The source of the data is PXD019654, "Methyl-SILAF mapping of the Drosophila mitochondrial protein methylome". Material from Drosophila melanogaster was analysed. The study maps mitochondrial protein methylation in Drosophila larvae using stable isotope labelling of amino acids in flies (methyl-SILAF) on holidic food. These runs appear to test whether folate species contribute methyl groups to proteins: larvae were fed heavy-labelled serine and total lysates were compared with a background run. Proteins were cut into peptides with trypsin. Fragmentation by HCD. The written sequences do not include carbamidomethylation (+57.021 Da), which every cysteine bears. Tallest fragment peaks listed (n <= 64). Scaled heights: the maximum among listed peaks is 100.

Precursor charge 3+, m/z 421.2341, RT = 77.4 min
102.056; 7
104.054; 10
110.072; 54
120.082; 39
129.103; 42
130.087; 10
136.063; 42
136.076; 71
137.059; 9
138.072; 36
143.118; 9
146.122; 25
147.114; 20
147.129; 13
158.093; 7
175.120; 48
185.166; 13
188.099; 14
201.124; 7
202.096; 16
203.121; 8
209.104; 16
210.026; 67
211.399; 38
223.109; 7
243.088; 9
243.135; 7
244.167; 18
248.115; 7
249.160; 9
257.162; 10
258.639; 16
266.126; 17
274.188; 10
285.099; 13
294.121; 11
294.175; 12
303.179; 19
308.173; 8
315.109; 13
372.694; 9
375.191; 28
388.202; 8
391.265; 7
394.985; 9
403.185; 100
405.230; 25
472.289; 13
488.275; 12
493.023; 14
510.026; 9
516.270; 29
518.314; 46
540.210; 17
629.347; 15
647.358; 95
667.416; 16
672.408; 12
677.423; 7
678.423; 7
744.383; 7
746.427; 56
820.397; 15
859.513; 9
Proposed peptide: HAGHLVEIMVR
Est. probability: 99%
Chemical formula: C55H92N18O14S | Matched intensity: 50% | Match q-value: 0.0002 | Source protein: Carboxypeptidase (anon-WO02059370.13, Q9VDT5) | Protein positions: 446-456 | Taxon: Drosophila melanogaster
Identified fragments:
403.185: b4
647.358: y5
746.427: y6
110.072: Imm-H
175.120: y1
518.314: y4
516.270: b5
375.191: a4
405.230: y3
266.126: b3
209.104: b2
202.096: b4(2+)
258.639: b5(2+)
629.347: y5-H2O
488.275: a5
104.054: Imm-M
257.162: y2-NH3
274.188: y2
859.513: y7
372.694: b7(2+)
308.173: b6(2+)
203.121: y3(2+)
388.202: y3-NH3
102.056: Imm-E
744.383: b7
158.093: y1-NH3
243.135: internal EI
248.115: b3-H2O